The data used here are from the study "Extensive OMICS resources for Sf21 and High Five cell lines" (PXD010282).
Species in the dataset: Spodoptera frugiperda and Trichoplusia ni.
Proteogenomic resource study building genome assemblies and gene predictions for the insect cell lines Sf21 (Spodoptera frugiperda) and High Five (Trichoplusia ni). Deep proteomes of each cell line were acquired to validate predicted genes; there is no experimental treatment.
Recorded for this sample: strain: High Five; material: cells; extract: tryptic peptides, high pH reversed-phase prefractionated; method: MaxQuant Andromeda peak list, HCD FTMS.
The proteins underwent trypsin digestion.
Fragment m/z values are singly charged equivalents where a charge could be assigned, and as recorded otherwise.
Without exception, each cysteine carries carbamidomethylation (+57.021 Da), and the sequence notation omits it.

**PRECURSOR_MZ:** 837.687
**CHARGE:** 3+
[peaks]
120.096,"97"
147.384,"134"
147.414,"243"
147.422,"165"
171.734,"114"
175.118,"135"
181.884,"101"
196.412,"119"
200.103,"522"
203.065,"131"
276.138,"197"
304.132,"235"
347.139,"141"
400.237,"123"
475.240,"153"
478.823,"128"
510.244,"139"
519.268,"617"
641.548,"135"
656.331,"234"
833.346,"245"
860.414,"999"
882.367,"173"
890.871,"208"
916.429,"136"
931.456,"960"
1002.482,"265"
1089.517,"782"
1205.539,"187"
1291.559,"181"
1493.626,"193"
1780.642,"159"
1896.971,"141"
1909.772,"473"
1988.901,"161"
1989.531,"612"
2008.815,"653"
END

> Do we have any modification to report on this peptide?
Modified: yes (oxidation on M3).

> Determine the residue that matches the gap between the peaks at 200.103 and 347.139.
The spacing comes out at 147.036. That corresponds to methionine (M) with oxidation, residue mass 147.035.

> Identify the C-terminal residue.
R (arginine).

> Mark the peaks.
860.414 -> y7, 931.456 -> y8, 1089.517 -> y10, 2008.815 -> y19, 519.268 -> y4, 200.103 -> b2, 1909.772 -> y18, 1002.482 -> y9, 833.346 -> y16++, 304.132 -> int. M[Oxidation]GV, 656.331 -> y5, 890.871 -> y17++, 1493.626 -> y14, 1291.559 -> y12, 347.139 -> b3, 175.118 -> y1, 203.065 -> int. DS

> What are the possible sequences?
AQM[Oxidation]GVVEDGDSDSDSAAGFHSAWR
Posterior probability: 99%

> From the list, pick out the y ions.
y1, y4, y5, y7, y8, y9, y10, y12, y14, y16, y17, y18 and y19.

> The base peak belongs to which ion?
The signal at m/z 860.414 corresponds to y7, namely the last 7 residues (GFHSAWR), charge 1+.

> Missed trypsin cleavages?
The peptide contains none.

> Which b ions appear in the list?
b2 and b3.